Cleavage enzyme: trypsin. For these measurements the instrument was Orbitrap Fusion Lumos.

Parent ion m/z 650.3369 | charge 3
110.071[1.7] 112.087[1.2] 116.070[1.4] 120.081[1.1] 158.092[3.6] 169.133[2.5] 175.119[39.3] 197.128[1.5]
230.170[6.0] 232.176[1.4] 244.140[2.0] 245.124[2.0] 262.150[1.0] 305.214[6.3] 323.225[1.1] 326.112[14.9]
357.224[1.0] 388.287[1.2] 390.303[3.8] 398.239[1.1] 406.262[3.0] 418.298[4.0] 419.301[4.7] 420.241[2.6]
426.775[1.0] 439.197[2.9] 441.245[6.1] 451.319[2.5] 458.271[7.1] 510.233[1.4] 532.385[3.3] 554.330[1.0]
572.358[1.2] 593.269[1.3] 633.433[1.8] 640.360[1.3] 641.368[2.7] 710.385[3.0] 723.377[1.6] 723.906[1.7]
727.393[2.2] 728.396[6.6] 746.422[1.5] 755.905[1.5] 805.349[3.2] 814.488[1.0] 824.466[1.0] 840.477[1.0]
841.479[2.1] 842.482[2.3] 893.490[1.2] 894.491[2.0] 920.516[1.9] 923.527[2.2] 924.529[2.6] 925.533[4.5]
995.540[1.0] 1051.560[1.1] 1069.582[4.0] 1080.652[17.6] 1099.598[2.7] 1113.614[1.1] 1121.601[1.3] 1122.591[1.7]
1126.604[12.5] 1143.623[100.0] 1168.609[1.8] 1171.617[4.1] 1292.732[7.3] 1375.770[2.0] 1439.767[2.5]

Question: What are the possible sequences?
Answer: {"(+304.21)-DK(+304.21)LDPDM(+15.99)ALC(+47.98)R": "probable"}

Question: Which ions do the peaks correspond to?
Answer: {"112.087": "R-NH3 immonium", "158.092": "y1-NH3", "175.119": "y1", "305.214": "intact tag", "326.112": "y2", "420.241": "b1", "426.775": "b2^2", "439.197": "y3", "510.233": "y4", "593.269": "y5-CH4SO", "755.905": "b8^2", "805.349": "y7-CH4SO", "1080.652": "b4", "1292.732": "b6", "1375.770": "b7-CH4SO", "1439.767": "b7"}

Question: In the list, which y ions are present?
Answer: y1, y2, y3 and y4.

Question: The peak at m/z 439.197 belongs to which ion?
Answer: The peak at m/z 439.197 comes from y3, that is, the last 3 residues (LCR), charge 1+.